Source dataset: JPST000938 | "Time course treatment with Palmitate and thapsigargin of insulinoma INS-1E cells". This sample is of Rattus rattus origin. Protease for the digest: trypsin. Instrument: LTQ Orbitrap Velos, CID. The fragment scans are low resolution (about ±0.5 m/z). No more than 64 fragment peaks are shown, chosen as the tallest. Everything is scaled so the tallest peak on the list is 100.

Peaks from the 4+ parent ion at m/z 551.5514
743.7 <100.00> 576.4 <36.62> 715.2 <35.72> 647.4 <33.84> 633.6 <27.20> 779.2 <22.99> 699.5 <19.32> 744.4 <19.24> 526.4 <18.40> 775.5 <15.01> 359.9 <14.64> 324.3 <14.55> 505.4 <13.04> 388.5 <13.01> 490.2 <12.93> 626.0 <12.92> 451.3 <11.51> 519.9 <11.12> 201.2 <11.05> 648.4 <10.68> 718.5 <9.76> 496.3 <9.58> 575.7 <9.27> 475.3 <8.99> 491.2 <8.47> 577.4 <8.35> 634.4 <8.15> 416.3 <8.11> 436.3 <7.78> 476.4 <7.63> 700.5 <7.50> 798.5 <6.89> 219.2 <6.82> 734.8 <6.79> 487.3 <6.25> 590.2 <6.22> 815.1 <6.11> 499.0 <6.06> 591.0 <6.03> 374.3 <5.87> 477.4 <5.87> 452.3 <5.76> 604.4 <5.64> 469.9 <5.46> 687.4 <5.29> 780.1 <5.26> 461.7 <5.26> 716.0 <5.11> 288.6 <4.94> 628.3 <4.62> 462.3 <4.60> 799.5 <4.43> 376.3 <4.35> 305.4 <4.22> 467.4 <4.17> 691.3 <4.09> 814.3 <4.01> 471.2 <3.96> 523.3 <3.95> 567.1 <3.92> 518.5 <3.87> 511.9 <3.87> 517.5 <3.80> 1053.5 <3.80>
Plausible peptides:
- (+304.21)-SLAAAGYDVEK(+304.21)NNSR (secure)
Calculated monoisotopic mass: 2202.1854 Da | Precursor mass error: -4.0 ppm | Intensity explained: 62% | Observed mass: 2202.176 Da
Peak identities: 324.3: b4^2 | 359.9: b5^2 | 376.3: y3 | 388.5: b6^2 | 469.9: b7^2 | 487.3: b2-18 | 490.2: y4 or y10-18^3 | 496.3: y10^3 | 505.4: b2 | 519.9: y11^3 | 526.4: y6^2 | 575.7: y7^2 | 576.4: b3 | 577.4: b3 13C | 633.6: y8^2 | 647.4: b4 | 648.4: b4 13C | 715.2: y9^2 | 718.5: b5 | 743.7: y10^2 | 775.5: b6 | 779.2: y11^2 | 814.3: y12^2 | 1053.5: b8